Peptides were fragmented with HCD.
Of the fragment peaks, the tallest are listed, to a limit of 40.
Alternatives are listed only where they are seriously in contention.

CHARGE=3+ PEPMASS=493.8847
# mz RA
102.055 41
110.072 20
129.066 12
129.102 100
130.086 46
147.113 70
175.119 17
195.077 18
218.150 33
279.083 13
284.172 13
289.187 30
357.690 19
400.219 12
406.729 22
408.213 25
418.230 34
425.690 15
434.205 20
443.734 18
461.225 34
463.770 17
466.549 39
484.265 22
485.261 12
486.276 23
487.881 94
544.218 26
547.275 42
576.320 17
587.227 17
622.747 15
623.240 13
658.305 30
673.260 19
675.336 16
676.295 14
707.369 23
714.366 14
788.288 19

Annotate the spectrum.
147.113 (y1+), 218.150 (y2+), 289.187 (y3+), 418.230 (y4+), 547.275 (y5+), 675.336 (y6+), 676.295 (y11++), 129.102 (y1-H2O+), 130.086 (y1-NH3+), 400.219 (y4-H2O+), 658.305 (y6-NH3+), 544.218 (b4-NH3+), 673.260 (b5-NH3+), 788.288 (b6-NH3+), 587.227 (b9-H2O++), 622.747 (b10-H2O++), 623.240 (b10-NH3++), 487.881 (precursor-H2O+++), 102.055 (immonium E)

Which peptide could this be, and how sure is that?
QM(ox)REEDQEEAAK (prob. 99%)

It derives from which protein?
Ribosome biogenesis regulatory protein homolog (RRS1, Q15050), residues 291 to 302.

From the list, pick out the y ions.
y1, y2, y3, y4, y5, y6 and y11.

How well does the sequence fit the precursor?
The m/z should be 493.8842 in theory, so the error is +1.0 ppm.

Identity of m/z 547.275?
mz=547.275; ion=y5+; description=the last 5 residues (EEAAK), charge 1+